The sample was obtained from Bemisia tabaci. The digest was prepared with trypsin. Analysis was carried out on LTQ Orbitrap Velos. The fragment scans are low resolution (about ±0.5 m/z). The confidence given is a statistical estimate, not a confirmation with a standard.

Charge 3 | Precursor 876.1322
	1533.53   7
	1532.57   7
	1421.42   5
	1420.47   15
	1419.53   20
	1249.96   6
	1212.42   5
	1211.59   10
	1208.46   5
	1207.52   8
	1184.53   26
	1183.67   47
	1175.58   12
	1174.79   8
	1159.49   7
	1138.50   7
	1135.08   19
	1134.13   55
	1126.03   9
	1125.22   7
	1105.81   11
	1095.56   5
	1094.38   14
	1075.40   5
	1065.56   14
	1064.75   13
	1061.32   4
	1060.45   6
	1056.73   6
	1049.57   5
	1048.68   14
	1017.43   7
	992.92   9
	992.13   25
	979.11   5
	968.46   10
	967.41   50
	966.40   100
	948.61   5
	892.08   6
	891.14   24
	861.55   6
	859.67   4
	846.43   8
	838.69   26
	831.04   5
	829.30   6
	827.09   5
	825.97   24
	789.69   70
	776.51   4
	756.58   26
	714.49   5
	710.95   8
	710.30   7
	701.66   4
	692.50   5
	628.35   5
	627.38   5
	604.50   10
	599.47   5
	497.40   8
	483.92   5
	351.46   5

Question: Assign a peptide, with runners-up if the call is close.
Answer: IFVGNLSDKTTGADLKPLFEEFGK
Estimated probability: 99%

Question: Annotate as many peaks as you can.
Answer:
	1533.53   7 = b15 isotope
	1532.57   7 = b15
	1421.42   5 = unassigned
	1420.47   15 = b14 isotope
	1419.53   20 = b14
	1249.96   6 = unassigned
	1212.42   5 = unassigned
	1211.59   10 = unassigned
	1208.46   5 = y10 isotope
	1207.52   8 = y10
	1184.53   26 = unassigned
	1183.67   47 = y22++
	1175.58   12 = unassigned
	1174.79   8 = unassigned
	1159.49   7 = b11-NH3
	1138.50   7 = b21++
	1135.08   19 = unassigned
	1134.13   55 = y21++
	1126.03   9 = unassigned
	1125.22   7 = unassigned
	1105.81   11 = y20++
	1095.56   5 = y9 isotope
	1094.38   14 = y9
	1075.40   5 = b10
	1065.56   14 = b20-NH3++ or b20-H2O++
	1064.75   13 = unassigned
	1061.32   4 = unassigned
	1060.45   6 = unassigned
	1056.73   6 = unassigned
	1049.57   5 = unassigned
	1048.68   14 = y19++
	1017.43   7 = unassigned
	992.92   9 = unassigned
	992.13   25 = y18++
	979.11   5 = unassigned
	968.46   10 = unassigned
	967.41   50 = y8 isotope
	966.40   100 = y8
	948.61   5 = unassigned
	892.08   6 = unassigned
	891.14   24 = y16++
	861.55   6 = unassigned
	859.67   4 = unassigned
	846.43   8 = b8
	838.69   26 = y23+++
	831.04   5 = b16++
	829.30   6 = b8-NH3
	827.09   5 = unassigned
	825.97   24 = unassigned
	789.69   70 = y22+++
	776.51   4 = y14++
	756.58   26 = y21+++
	714.49   5 = unassigned
	710.95   8 = unassigned
	710.30   7 = b14++
	701.66   4 = unassigned
	692.50   5 = unassigned
	628.35   5 = unassigned
	627.38   5 = unassigned
	604.50   10 = y10++
	599.47   5 = unassigned
	497.40   8 = unassigned
	483.92   5 = unassigned
	351.46   5 = unassigned

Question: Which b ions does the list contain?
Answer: b8, b10, b14, b15, b16 and b21.

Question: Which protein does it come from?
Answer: RNA-binding protein lark (BEMITA_LOCUS11338, A0A9P0F5J6), residues 13 to 36.

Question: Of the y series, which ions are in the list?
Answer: y8, y9, y10, y14, y16, y18, y19, y20, y21, y22 and y23.

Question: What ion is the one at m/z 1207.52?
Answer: m/z 1207.52, ion y10, the last 10 residues (LKPLFEEFGK), charge 1+.